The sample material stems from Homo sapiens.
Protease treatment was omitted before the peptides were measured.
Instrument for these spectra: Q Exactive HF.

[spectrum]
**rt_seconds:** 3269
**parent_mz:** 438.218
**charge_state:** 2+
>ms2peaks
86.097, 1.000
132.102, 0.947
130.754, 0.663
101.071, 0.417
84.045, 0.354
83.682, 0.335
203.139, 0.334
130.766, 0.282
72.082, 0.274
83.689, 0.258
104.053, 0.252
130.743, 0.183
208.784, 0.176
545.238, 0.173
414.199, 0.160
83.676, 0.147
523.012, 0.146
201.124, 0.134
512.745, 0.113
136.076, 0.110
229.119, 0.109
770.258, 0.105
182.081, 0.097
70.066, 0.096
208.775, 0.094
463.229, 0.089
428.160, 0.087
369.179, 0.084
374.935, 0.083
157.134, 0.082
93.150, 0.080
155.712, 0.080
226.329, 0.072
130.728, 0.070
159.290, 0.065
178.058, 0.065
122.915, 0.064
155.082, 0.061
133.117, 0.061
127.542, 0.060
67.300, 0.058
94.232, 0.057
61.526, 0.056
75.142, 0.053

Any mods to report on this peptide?
No.

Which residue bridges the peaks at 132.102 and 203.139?
It works out to 71.037, which fits alanine (A) (residue mass 71.037).

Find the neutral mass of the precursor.
With 1.00728 as the proton mass, (m/z − 1.00728) × 2 = 874.421 Da.

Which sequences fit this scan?
  VEAGGMQAL - 99%

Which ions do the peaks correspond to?
m/z 72.082: imm. V
m/z 84.045: imm. E-H2O
m/z 86.097: imm. L/I
m/z 101.071: imm. Q
m/z 104.053: imm. M
m/z 132.102: y1
m/z 201.124: a2
m/z 203.139: y2
m/z 229.119: b2
m/z 414.199: b5
m/z 545.238: b6

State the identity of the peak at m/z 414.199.
m/z 414.199, ion b5, the first 5 residues (VEAGG), charge 1+.

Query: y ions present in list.
y1 and y2.

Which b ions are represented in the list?
b2, b5 and b6.

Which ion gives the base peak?
That's imm. L/I at m/z 86.097, in other words the immonium ion of leucine or isoleucine.